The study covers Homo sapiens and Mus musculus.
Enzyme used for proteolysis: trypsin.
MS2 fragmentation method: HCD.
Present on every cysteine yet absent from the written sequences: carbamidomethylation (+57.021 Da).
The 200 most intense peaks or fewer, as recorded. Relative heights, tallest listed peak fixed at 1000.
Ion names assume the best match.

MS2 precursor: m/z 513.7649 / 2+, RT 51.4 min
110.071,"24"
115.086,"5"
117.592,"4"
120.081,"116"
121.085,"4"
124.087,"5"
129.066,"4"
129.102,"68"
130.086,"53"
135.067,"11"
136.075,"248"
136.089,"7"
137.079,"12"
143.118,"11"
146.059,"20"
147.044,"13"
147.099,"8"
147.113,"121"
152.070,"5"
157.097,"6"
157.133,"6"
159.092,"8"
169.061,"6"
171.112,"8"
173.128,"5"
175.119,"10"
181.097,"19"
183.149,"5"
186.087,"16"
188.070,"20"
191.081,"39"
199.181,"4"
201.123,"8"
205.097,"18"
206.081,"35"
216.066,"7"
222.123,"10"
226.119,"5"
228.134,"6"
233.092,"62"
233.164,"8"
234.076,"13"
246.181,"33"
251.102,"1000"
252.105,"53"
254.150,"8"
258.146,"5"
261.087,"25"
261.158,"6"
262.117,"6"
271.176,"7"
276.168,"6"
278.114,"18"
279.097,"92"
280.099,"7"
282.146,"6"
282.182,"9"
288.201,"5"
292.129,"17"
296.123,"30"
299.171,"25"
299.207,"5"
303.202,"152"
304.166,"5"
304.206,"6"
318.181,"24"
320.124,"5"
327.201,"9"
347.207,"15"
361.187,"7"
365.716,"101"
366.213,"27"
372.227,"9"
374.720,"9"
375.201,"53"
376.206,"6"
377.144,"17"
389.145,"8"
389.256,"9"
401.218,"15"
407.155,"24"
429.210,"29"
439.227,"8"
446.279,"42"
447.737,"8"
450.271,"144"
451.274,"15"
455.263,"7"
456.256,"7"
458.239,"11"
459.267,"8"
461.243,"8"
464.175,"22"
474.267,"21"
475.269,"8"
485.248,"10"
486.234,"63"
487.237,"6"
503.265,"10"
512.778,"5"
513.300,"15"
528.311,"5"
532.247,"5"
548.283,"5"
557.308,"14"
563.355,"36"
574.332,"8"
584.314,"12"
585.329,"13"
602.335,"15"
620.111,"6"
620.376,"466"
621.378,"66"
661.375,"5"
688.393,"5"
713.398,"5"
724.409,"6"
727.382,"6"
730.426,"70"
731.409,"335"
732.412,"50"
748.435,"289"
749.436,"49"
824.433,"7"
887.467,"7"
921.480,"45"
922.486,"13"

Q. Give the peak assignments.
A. 251.102 = a2, 620.376 = y6, 731.409 = y7-NH3, 748.435 = y7, 136.075 = immonium Y, 303.202 = y3, 450.271 = y4, 147.113 = y1, 120.081 = immonium F, 279.097 = b2, 129.102 = y1-H2O, 621.378 = y6 13C, 130.086 = y1-NH3, 375.201 = internal GLFG, 252.105 = a2 13C, 732.412 = y7-NH3 13C, 749.436 = y7 13C, 563.355 = y5, 246.181 = y2, 299.171 = internal QGL, 261.087 = b2-H2O, 318.181 = internal GLF, 407.155 = b3, 464.175 = b4, 205.097 = internal FG, 292.129 = internal YQ, 186.087 = internal QG, 451.274 = y4 13C, 137.079 = immonium Y 13C, 143.118 = internal GL-CO, 374.720 = y7++, 282.182 = y5++, 233.164 = internal LF-CO, 171.112 = internal GL, 389.145 = b3-H2O, 447.737 = y8-NH3++, 280.099 = b2 13C, 456.256 = y8++, 304.206 = y3 13C, 376.206 = internal GLFG 13C, 261.158 = internal LF, 157.097 = internal GV, 304.166 = internal FGV, 121.085 = immonium F 13C

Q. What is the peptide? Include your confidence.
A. DYQGLFGVK (confidence 0.99)

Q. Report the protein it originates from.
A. Actin-binding LIM protein 1 (ABLIM1, O14639, Homo sapiens), residues 276 to 284 (shared; other genes: 2).